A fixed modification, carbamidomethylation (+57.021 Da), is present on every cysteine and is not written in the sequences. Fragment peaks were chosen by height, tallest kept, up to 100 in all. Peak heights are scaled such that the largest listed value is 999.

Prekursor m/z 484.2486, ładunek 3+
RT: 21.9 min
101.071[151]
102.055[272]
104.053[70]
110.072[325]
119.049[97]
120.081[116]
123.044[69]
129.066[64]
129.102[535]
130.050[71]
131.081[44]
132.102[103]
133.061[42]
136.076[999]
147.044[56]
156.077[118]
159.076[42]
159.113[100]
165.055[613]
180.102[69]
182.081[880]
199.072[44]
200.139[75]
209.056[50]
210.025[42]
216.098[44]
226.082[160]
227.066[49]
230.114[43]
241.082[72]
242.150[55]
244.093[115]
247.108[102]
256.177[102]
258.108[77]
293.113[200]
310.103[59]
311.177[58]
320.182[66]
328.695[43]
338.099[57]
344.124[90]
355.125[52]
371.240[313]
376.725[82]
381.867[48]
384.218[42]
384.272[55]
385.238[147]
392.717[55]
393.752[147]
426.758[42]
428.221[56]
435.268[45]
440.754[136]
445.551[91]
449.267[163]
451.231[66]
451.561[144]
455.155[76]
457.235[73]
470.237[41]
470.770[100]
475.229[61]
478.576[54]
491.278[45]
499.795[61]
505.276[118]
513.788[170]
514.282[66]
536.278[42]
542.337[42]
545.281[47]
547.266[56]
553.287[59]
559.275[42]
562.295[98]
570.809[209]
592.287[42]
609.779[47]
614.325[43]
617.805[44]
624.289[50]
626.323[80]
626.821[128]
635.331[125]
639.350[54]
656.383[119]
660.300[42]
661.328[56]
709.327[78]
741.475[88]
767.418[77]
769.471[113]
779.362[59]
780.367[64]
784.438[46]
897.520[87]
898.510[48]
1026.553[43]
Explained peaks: [(101.071, "imm Q"), (102.055, "imm E"), (120.081, "b_2-17^2+"), (136.076, "imm Y"), (182.081, "y_1"), (256.177, "b_2"), (293.113, "y_2-18"), (320.182, "b_6-17^2+"), (328.695, "b_6^2+"), (376.725, "b_7-17^2+"), (384.272, "b_3"), (385.238, "b_7^2+"), (440.754, "b_8-17^2+"), (449.267, "b_8^2+"), (478.576, "prec-17^3+"), (505.276, "b_9-17^2+"), (513.788, "b_9^2+"), (542.337, "b_5"), (562.295, "b_10-17^2+"), (570.809, "b_10^2+"), (626.323, "b_11-18^2+"), (626.821, "b_11-17^2+"), (635.331, "b_11^2+"), (656.383, "b_6"), (741.475, "a_7"), (769.471, "b_7"), (897.520, "b_8")]
Plausible peptides:
#1 RVKGTNIQENEY - secure, 99%
Calculated mass: 1449.7212 Da
Error: +1.9 ppm
Share of listed intensity explained: 44%

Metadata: Sample from Homo sapiens. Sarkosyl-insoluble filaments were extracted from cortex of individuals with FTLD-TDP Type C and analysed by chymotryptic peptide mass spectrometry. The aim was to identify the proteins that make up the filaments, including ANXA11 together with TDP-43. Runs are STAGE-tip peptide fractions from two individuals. Recorded for this sample: material: prefrontal cortex, sarkosyl-insoluble filament extract; clinical group: FTLD-TDP type C; extract: sarkosyl-insoluble, chymotrypsin digest; fraction: 1. The peptides come from proteins digested with chymotrypsin. Fragment spectra were generated by HCD and measured on Q Exactive Plus.